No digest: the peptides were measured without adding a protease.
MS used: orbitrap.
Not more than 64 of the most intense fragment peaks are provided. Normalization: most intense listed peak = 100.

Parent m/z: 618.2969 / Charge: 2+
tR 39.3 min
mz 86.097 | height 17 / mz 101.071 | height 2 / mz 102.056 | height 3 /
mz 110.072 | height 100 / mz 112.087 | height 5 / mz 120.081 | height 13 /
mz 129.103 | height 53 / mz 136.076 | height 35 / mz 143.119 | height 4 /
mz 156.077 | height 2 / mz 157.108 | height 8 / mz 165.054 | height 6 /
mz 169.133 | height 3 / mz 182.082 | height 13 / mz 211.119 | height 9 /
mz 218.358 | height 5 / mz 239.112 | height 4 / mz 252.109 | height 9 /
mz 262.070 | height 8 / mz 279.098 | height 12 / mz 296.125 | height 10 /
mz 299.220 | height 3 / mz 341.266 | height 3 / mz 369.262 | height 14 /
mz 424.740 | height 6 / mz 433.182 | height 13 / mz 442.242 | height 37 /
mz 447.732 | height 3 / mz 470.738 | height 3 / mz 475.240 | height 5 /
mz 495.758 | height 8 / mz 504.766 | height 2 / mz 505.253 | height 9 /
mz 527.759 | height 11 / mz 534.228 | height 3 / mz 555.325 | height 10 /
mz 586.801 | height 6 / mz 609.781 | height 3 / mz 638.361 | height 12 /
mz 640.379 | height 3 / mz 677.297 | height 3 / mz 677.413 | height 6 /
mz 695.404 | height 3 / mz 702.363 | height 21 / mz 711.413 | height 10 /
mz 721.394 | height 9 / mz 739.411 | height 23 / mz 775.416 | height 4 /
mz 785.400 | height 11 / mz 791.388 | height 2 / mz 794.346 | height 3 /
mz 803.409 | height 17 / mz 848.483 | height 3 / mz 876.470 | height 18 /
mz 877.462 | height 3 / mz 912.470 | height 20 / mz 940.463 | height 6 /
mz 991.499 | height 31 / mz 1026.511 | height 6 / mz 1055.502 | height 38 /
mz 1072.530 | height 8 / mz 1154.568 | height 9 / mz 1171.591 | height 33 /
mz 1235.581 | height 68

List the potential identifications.
RAVDLM(ox)THNY (prob. 99%)

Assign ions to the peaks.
{"imm. L/I": 86.097, "imm. H": 110.072, "imm. R-NH3": 112.087, "imm. Y": 136.076, "y1": 182.082, "b2-NH3": 211.119, "internal TH": 239.112, "internal HN": 252.109, "y2-NH3": 279.098, "y2": 296.125, "a3": 299.220, "y3": 433.182, "b4": 442.242, "b8++": 470.738, "b9++": 527.759, "y4": 534.228, "b5": 555.325, "prec-NH3++": 609.781, "b6-CH4SO": 638.361, "b6": 702.363, "b7-CH4SO": 739.411, "a7": 775.416, "b7-H2O": 785.400, "y6": 794.346, "b7": 803.409, "b8-CH4SO": 876.470, "a8": 912.470, "b8": 940.463, "prec": 1235.581}

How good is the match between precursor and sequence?
The calculated m/z is 618.2955, so the error is +2.3 ppm.

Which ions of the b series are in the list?
b4, b5, b6, b7, b8 and b9.